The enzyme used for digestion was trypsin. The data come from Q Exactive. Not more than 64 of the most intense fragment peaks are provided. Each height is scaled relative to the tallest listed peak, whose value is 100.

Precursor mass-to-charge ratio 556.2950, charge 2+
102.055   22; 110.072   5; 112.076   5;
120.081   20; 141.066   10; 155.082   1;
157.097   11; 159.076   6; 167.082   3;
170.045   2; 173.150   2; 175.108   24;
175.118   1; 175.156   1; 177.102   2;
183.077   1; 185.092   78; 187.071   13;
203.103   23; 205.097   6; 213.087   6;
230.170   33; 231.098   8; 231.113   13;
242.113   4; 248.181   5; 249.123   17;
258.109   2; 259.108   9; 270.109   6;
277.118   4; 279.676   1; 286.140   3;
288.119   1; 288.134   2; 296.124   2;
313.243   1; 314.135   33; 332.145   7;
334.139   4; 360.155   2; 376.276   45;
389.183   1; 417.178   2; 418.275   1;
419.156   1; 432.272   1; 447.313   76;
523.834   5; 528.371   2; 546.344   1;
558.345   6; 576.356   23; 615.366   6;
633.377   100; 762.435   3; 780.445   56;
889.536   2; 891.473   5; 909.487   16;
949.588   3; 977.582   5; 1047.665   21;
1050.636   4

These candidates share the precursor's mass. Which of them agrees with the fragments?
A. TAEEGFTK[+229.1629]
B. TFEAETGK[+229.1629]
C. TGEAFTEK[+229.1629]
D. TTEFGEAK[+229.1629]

Best fit: D
The number of matched b and y ions is 1 for A, 2 for B, 3 for C and 8 for D.

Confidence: confident
Annotation: 102.055 immonium E | 120.081 immonium F | 159.076 internal GE-CO | 175.108 a2 | 177.102 internal FG-CO | 185.092 b2-H2O | 187.071 internal GE | 203.103 b2 | 205.097 internal FG | 213.087 internal TE-H2O | 230.170 cleaved tag | 231.098 internal TE | 249.123 internal EF-CO | 258.109 internal GEA | 259.108 internal EF-H2O | 277.118 internal EF | 314.135 b3-H2O | 332.145 b3 | 334.139 internal EFG | 376.276 y1 | 447.313 y2 | 558.345 y3-H2O | 576.356 y3 | 615.366 y4-H2O | 633.377 y4 | 762.435 y5-H2O | 780.445 y5 | 891.473 y6-H2O | 909.487 y6